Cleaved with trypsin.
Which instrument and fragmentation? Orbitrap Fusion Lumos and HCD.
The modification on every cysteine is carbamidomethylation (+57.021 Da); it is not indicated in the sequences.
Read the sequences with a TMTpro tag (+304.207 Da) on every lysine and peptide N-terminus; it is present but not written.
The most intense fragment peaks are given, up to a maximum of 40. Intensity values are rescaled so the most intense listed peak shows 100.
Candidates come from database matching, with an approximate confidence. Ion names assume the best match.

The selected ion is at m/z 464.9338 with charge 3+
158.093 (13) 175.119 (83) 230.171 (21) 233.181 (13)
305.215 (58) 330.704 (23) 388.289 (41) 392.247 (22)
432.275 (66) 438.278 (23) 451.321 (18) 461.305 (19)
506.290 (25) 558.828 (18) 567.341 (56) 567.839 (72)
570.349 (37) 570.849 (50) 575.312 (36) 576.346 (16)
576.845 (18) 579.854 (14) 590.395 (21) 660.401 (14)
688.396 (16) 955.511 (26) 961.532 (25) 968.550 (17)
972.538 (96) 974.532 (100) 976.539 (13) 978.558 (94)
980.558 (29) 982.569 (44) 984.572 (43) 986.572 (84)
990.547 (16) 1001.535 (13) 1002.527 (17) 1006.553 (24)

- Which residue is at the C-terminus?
  K, lysine.

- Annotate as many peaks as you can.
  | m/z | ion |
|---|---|
| 451.321 | y1 +K |
| 1001.535 | y6 |
| 392.247 | b1 +S |
| 506.290 | b3 +GG |
| 590.395 | y2-17 |
| 575.312 | b4-98 |
| 688.396 | b5-98 |
| 432.275 | p-98^3 |
| 305.215 | intact tag |

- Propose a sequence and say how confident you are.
  #1 SGGS(ph)IRK | 90%
#2 SGGS(ph)LRK | 5%

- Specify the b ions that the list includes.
  b1 and b3.

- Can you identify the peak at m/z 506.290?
  For m/z 506.290, the assignment is b3: the first 3 residues (SGG), charge 1+.

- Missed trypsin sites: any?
  1; cleavage was missed after R6.